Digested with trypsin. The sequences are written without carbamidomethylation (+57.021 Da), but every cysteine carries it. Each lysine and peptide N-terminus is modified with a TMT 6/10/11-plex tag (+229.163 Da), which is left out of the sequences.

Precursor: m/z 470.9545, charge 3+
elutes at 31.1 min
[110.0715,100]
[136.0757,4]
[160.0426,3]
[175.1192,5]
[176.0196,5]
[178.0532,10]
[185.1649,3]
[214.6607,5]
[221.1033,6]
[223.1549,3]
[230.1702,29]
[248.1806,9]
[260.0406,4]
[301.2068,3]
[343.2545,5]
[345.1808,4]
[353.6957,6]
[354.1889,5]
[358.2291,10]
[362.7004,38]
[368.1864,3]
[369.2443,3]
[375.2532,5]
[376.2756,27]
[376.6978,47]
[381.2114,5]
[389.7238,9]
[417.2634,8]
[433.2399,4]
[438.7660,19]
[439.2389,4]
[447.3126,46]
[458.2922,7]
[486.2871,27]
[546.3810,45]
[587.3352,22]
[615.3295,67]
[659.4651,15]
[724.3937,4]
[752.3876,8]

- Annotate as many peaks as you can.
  {"376.2756": "y1 +K", "447.3126": "y2 +A", "546.3810": "y3 +V", "659.4651": "y4 +L", "301.2068": "b1 +A", "358.2291": "b2 +G", "486.2871": "b3 +Q", "615.3295": "b4 +E", "752.3876": "b5 +H", "376.6978": "b5 2+", "433.2399": "b6 2+ +L", "368.1864": "b5-NH3 2+", "458.2922": "a3", "587.3352": "a4", "724.3937": "a5", "110.0715": "Imm-H", "230.1702": "intact tag"}

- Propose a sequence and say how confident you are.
  1) AGQEHLVAK, very strong, 99%

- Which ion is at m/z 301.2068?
  m/z 301.2068 is b1: the first residue (A), charge 1+.